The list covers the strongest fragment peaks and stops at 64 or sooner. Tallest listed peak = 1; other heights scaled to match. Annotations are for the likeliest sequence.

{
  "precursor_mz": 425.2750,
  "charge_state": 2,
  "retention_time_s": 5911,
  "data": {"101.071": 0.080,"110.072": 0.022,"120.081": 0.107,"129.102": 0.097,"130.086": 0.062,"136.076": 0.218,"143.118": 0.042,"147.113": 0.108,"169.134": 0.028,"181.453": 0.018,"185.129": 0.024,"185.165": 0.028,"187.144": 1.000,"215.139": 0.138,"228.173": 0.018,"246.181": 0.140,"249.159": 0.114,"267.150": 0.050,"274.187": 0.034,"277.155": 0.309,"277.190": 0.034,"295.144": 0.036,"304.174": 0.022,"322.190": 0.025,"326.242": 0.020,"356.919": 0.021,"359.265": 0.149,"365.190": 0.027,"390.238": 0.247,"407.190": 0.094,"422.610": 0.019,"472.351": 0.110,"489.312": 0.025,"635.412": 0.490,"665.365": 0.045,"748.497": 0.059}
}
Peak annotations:
  147.113 y1
  246.181 y2
  359.265 y3
  472.351 y4
  635.412 y5
  748.497 y6
  215.139 b2
  129.102 y1-H2O
  130.086 y1-NH3
  187.144 a2
  249.159 int(LY-CO)
  277.155 int(LY)
  326.242 int(LLV)
  390.238 int(LYL)
  136.076 Y immonium
Best hit: TLYLLVK
Assignment confidence: 98%
Modifications: none | Formula: C42H72N8O10 | Precursor mass error: -2.0 ppm | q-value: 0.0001 | Observed mass: 848.535 Da

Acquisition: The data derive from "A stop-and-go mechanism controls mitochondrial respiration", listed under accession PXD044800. Organism of origin: Saccharomyces cerevisiae. Mitochondria solubilised in digitonin for blue-native PAGE slices, or in Laemmli buffer for SDS-PAGE sections; in-gel tryptic digestion; nano-LC C18 reversed phase; Orbitrap Exploris 480, positive mode, data-dependent HCD MS/MS, label-free. Experimental condition: material: mitochondria. For digestion, trypsin was used. What were the spectra measured on? Orbitrap Exploris 480.